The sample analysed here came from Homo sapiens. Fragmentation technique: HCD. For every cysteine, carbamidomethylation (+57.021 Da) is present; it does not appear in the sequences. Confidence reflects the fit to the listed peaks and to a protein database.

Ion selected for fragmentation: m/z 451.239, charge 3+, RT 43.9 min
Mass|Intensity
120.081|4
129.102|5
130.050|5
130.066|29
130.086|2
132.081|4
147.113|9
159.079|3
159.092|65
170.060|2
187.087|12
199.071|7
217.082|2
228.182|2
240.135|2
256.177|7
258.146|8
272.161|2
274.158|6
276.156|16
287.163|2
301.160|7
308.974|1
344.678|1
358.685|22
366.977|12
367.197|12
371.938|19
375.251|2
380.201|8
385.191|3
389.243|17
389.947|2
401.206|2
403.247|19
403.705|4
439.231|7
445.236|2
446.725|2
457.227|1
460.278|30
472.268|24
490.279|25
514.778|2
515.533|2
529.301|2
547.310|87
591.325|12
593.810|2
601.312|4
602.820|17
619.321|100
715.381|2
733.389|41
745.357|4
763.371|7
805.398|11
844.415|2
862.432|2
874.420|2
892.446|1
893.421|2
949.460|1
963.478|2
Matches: {"RVFSEWSAIEK": "99%"}
PTMs: none
Molecular formula: C62H94N16O18
Explained intensity: 79%
Bonds covered: 9 of 10
Species: Homo sapiens
Residues the ladder does not order: R1-V2
Ion assignments:
* 619.32 = b5
* 547.31 = y5
* 159.09 = immonium W
* 733.39 = y6
* 460.28 = y4
* 490.28 = b4
* 472.27 = b4-H2O
* 358.69 = y6-NH3(2+)
* 403.25 = b3
* 389.24 = y3
* 276.16 = y2
* 591.33 = a5
* 367.20 = y6(2+)
* 805.40 = b6
* 147.11 = y1
* 258.15 = y2-H2O
* 301.16 = b5-H2O(2+)
* 199.07 = int SE-H2O
* 256.18 = b2
* 274.16 = y5(2+)
* 129.10 = y1-H2O
* 601.31 = b5-H2O
* 120.08 = b2-NH3(2+)
* 375.25 = a3
* 130.09 = y1-NH3
* 228.18 = a2
* 217.08 = int SE
* 445.24 = p-H2O(3+)
* 874.42 = b7-H2O
* 529.30 = y5-H2O
* 446.73 = b7(2+)
* 715.38 = y6-H2O
* 272.16 = int SAI
* 844.42 = y7-H2O
* 862.43 = y7
* 963.48 = b8
* 401.21 = int SAIE
* 949.46 = y8